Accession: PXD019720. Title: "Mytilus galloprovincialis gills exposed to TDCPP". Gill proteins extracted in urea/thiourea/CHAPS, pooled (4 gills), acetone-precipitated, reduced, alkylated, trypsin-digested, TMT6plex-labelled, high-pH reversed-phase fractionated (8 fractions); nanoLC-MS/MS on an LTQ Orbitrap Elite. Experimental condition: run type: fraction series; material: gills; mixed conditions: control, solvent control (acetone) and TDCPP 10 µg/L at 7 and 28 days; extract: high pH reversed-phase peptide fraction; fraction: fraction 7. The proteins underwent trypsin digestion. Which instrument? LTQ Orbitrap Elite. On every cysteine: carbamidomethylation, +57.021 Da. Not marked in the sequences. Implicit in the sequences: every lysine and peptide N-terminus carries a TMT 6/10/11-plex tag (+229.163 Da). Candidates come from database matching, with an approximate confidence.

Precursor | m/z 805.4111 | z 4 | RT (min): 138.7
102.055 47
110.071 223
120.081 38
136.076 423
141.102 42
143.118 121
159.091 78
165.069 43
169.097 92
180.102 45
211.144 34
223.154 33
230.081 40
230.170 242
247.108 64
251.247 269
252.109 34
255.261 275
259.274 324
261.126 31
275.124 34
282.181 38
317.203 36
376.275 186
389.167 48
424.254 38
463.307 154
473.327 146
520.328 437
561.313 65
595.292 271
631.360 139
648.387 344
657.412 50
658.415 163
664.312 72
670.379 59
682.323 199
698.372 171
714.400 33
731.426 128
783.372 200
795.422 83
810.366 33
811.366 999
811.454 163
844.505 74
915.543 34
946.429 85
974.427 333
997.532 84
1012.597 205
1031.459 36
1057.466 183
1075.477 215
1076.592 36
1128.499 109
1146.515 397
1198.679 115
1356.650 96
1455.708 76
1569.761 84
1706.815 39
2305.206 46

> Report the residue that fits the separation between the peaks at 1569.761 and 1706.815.
Subtraction gives 137.054, which matches the residue mass of histidine (H) (137.059).

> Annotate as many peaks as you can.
[(376.275, "y1"), (463.307, "y2"), (520.328, "y3"), (648.387, "y4"), (795.422, "y5"), (1076.592, "y8"), (317.203, "b1"), (595.292, "b3"), (682.323, "b4"), (811.366, "b5"), (974.427, "b6"), (1075.477, "b7"), (1146.515, "b8"), (1356.650, "b10"), (1455.708, "b11"), (1569.761, "b12"), (1706.815, "b13"), (223.154, "y2-H2O 2+"), (631.360, "y4-NH3"), (731.426, "y5-CH4SO"), (844.505, "y6-CH4SO"), (915.543, "y7-CH4SO"), (1012.597, "y8-CH4SO"), (1198.679, "y9-CH4SO"), (664.312, "b4-H2O"), (1057.466, "b7-H2O"), (1128.499, "b8-H2O"), (783.372, "a5"), (946.429, "a6"), (141.102, "int(AP-CO)"), (169.097, "int(AP)"), (211.144, "int(PL)"), (252.109, "int(NH)"), (261.126, "int(LM(ox))"), (275.124, "int(HH)"), (282.181, "int(APL)"), (389.167, "int(NHH)"), (424.254, "int(PLVN)"), (561.313, "int(PLVNH)"), (698.372, "int(PLVNHH)"), (102.055, "Imm-E"), (110.071, "Imm-H"), (136.076, "Imm-Y"), (159.091, "Imm-W"), (230.170, "tag ion")]

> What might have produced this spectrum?
SYDSEYTAPLVNHHIWPALM(ox)QGSK (99%)

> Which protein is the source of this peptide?
Mitochondria-eating protein (MGAL_10B062351, A0A8B6E895), residues 475 to 498.

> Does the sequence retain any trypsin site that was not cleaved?
Zero.

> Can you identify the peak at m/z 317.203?
Peak at m/z 317.203, assigned b1: the first residue (S), charge 1+.

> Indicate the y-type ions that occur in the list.
y1, y2, y3, y4, y5 and y8.